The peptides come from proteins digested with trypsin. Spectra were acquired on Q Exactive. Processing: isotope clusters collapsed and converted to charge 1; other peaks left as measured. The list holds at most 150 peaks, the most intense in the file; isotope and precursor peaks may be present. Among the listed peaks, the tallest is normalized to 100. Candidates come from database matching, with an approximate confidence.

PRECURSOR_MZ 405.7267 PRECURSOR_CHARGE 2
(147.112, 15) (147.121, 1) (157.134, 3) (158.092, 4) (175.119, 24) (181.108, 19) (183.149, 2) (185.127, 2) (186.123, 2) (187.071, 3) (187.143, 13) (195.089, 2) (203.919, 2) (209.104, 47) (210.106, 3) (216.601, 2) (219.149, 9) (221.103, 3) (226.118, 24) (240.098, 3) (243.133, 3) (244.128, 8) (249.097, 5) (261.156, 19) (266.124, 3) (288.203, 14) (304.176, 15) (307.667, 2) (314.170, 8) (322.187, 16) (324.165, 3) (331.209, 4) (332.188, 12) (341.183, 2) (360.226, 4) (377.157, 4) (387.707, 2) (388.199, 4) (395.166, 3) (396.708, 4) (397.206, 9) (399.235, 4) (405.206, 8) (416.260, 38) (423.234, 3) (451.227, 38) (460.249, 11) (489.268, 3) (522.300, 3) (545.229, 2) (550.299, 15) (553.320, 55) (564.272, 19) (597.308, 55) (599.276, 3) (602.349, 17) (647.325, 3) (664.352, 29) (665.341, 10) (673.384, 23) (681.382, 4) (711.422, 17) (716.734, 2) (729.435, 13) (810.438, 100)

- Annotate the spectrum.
  y1 (147.112); a2 (181.108); b2 (209.104); b2 13C (210.106); b4^2 (226.118); y2-17 (244.128); y2 (261.156); b3-18 (304.176); internal AIE (314.170); b3 (322.187); b6-17^2 (324.165); y3 (360.226); precursor-17^2 (397.206); a4 (423.234); b4 (451.227); y4 (489.268); a5 (522.300); b5 (550.299); y5 (602.349); b6-17 (647.325); b6 (664.352); y6 (673.384)

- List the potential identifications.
  - HAIEVNK - 99%